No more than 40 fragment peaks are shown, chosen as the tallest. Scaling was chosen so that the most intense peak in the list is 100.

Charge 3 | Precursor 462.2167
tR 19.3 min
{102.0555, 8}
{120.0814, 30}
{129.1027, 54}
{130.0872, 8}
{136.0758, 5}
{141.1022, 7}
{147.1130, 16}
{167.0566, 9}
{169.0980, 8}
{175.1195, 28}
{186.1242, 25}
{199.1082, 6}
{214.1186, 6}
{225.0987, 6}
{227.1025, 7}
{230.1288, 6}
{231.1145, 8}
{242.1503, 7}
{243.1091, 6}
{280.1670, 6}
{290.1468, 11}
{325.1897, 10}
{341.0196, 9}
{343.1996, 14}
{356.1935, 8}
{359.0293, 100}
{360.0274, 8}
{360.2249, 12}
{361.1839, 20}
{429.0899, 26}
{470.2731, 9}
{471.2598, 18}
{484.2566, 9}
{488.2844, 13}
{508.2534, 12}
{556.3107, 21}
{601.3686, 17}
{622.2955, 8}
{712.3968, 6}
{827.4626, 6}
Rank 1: QFKPM(+15.99)DNFADR
P(correct): 99%
PTMs: oxidation on M5
Monoisotopic mass: 1383.6241 Da
Explained intensity: 20%
Backbone bonds with an ion: 5 of 10
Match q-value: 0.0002
Species: Sordaria macrospora
Annotated peaks:
ion	m/z
immonium F	120.08
y1	175.12
y2	290.15
y3	361.18
b4-NH3	484.26
y4	508.25
y5	622.30

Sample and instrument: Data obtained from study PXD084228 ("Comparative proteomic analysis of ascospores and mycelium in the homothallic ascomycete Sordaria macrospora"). This one is from Sordaria macrospora. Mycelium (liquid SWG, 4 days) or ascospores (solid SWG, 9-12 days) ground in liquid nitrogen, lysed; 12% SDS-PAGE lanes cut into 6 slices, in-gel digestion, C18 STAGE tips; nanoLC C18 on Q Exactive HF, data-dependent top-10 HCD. Conditions of this sample: genotype: wild type; medium: SWG medium. The proteins had been digested by trypsin. The instrument in this experiment was Q Exactive HF; ions were fragmented by HCD.